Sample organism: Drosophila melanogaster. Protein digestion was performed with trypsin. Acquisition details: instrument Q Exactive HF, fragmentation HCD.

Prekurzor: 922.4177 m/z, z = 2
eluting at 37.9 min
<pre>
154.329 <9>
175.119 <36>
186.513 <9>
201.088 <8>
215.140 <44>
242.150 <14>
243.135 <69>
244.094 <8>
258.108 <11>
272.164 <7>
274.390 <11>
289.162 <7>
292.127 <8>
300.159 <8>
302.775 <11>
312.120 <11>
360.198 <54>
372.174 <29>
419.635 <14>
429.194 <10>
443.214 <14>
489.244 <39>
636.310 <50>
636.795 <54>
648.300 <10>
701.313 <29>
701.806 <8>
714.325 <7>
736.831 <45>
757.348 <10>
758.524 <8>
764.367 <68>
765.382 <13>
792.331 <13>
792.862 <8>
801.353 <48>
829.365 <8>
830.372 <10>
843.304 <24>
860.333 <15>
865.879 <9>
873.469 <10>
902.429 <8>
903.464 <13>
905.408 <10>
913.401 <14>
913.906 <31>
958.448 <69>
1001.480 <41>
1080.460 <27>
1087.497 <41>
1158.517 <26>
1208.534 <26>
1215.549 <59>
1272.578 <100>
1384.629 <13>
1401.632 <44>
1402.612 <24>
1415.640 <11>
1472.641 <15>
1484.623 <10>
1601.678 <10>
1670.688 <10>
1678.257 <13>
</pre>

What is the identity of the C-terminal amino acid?
R, that is, arginine.

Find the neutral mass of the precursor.
Applying (m/z − 1.00728) × 2 yields 1842.821 Da.

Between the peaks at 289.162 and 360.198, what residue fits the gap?
The difference is 71.036, which corresponds to alanine (A), residue mass 71.037.

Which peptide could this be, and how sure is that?
LEEAEGGAEH(cam)QFEANR [0.90]

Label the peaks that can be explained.
175.119	y1
289.162	y2
360.198	y3
489.244	y4
636.310	y5
764.367	y6
958.448	y7
1087.497	y8
1158.517	y9
1215.549	y10
1272.578	y11
636.795	y11²⁺
1401.632	y12
701.313	y12²⁺
1472.641	y13
736.831	y13²⁺
1601.678	y14
801.353	y14²⁺
865.879	y15²⁺
243.135	b2
372.174	b3
443.214	b4
757.348	b8
1080.460	b10
1208.534	b11
1484.623	b13
792.331	y14-H2O²⁺
215.140	a2
913.401	parent-H2O²⁺
913.906	parent-NH3²⁺
201.088	EA internal
244.094	EGG internal
258.108	AEG internal

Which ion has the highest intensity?
The ion observed at m/z 1272.578 is y11. It represents the last 11 residues (GGAEHQFEANR), charge 1+.

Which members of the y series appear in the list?
y1, y2, y3, y4, y5, y6, y7, y8, y9, y10, y11, y12, y13, y14 and y15.

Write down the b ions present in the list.
b2, b3, b4, b8, b10, b11 and b13.